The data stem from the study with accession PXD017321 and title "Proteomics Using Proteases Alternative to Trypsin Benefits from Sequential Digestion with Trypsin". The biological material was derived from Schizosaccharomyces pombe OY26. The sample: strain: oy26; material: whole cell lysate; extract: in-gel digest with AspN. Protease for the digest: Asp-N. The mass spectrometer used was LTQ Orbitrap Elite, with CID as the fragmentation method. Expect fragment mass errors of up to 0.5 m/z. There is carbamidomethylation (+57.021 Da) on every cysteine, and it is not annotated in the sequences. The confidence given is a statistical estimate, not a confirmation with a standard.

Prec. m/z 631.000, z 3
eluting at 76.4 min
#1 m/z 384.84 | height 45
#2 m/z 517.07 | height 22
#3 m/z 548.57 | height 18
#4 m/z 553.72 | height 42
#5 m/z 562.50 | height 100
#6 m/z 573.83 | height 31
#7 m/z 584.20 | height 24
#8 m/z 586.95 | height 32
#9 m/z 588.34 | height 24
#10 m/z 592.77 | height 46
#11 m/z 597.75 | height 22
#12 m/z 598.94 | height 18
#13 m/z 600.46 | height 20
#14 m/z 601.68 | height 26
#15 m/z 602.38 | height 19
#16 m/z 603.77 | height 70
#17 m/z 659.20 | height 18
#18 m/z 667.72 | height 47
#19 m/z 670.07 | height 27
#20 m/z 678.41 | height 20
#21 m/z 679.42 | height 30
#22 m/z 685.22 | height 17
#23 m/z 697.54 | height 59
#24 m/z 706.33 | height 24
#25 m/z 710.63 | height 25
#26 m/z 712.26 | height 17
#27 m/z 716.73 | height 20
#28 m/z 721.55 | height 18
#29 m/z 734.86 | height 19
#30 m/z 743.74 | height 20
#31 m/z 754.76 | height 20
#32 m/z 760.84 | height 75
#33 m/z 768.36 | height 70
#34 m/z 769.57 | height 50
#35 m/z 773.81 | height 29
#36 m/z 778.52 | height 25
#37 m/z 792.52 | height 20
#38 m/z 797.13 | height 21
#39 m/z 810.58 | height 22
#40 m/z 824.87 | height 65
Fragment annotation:
y5	600.46
y7 +PA	768.36
y7^2	384.84
y11^2	603.77
y12^2 +Q	667.72
y13^2 +W	760.84
y14^2 +Q	824.87
y15^3 +Q	592.77
b9^2	562.50
Sequence: DQQWQRPALPAINPEK (probable, 90%)
Modified residues: none | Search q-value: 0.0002 | Protein match: DNA polymerase delta catalytic subunit (pol3, P30316) | Location: 80-95 | Species: Schizosaccharomyces pombe | Precursor neutral mass: 1889.978 Da | Residues the ladder does not order: R6-L9, P10-A11, I12-K16